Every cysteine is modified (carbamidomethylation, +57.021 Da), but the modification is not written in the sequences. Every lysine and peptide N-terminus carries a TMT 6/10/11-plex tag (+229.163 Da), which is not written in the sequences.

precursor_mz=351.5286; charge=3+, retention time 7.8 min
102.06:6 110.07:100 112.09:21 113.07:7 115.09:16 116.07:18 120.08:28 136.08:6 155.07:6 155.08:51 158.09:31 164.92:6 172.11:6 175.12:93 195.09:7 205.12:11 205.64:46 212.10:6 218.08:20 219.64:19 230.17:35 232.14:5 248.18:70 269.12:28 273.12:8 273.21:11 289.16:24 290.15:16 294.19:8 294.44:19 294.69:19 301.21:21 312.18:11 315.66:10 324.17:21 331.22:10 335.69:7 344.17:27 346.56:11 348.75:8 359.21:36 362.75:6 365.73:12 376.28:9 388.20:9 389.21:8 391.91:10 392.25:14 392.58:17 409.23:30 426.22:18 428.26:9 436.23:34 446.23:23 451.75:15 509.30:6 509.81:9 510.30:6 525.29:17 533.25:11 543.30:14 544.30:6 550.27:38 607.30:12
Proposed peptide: EPSTPHR
Posterior probability: 80%
Runners-up: none of these (prob. 20%)
Measured neutral mass: 1051.564 Da
Assignments: 102.06 -> imm(E), 110.07 -> imm(H), 112.09 -> imm(R-NH3), 158.09 -> y1-NH3, 175.12 -> y1, 205.12 -> y3(2+), 230.17 -> whole tag, 312.18 -> y2, 331.22 -> a1, 359.21 -> b1, 409.23 -> y3, 428.26 -> a2, 525.29 -> b3-H2O, 543.30 -> b3

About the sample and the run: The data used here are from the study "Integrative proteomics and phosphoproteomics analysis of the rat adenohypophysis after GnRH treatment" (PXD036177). The origin of the sample is Rattus norvegicus. Sample details: material: adenohypophysis; multiplexed conditions: negative control and GnRH (gonadorelin) treated. Peptides were produced with trypsin as the protease. Note that the data were acquired on Q Exactive HF with HCD fragmentation.